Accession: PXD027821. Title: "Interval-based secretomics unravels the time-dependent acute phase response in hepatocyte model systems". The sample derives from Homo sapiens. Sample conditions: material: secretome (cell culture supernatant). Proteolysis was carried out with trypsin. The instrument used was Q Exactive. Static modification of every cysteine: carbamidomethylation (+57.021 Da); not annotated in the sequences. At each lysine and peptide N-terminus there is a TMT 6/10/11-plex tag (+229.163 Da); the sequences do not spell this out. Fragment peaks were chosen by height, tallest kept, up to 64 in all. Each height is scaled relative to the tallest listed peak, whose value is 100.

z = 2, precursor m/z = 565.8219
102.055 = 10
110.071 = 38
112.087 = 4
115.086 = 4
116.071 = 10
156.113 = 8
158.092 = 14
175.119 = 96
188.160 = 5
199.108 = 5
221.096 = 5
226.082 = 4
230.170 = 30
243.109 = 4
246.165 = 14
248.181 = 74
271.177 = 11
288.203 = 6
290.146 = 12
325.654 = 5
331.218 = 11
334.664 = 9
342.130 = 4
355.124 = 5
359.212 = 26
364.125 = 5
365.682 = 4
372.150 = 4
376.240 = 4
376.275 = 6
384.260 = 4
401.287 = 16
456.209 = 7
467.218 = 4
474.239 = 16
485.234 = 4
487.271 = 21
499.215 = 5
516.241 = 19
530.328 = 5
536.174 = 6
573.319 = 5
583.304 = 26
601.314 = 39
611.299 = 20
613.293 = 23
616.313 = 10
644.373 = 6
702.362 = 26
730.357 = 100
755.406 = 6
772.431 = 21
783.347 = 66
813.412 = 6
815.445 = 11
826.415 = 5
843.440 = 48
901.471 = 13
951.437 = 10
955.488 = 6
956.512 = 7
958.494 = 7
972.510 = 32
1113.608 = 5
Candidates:
#1 EQNELIR (confidence 99%)
Formula: C45[13C]4H84N13[15N]O16
Mass error: -0.2 ppm
Organism: Homo sapiens
Observed mass: 1129.629 Da
Identified fragments:
102.055 = 10 imm(E)
110.071 = 38 unknown
112.087 = 4 imm(R-NH3)
115.086 = 4 unknown
116.071 = 10 unknown
156.113 = 8 unknown
158.092 = 14 y1-NH3
175.119 = 96 y1
188.160 = 5 unknown
199.108 = 5 unknown
221.096 = 5 unknown
226.082 = 4 unknown
230.170 = 30 intact tag
243.109 = 4 int(QN)
246.165 = 14 unknown
248.181 = 74 unknown
271.177 = 11 y2-NH3
288.203 = 6 y2
290.146 = 12 unknown
325.654 = 5 unknown
331.218 = 11 a1
334.664 = 9 unknown
342.130 = 4 unknown
355.124 = 5 unknown
359.212 = 26 b1
364.125 = 5 unknown
365.682 = 4 unknown
372.150 = 4 int(QNE)
376.240 = 4 unknown
376.275 = 6 unknown
384.260 = 4 y3-NH3
401.287 = 16 y3
456.209 = 7 unknown
467.218 = 4 unknown
474.239 = 16 unknown
485.234 = 4 int(QNEL)
487.271 = 21 b2
499.215 = 5 unknown
516.241 = 19 unknown
530.328 = 5 y4
536.174 = 6 unknown
573.319 = 5 a3
583.304 = 26 b3-H2O
601.314 = 39 b3
611.299 = 20 unknown
613.293 = 23 unknown
616.313 = 10 unknown
644.373 = 6 y5
702.362 = 26 a4
730.357 = 100 b4
755.406 = 6 y6-NH3
772.431 = 21 y6
783.347 = 66 unknown
813.412 = 6 unknown
815.445 = 11 a5
826.415 = 5 b5-NH3
843.440 = 48 b5
901.471 = 13 unknown
951.437 = 10 unknown
955.488 = 6 unknown
956.512 = 7 unknown
958.494 = 7 unknown
972.510 = 32 unknown
1113.608 = 5 unknown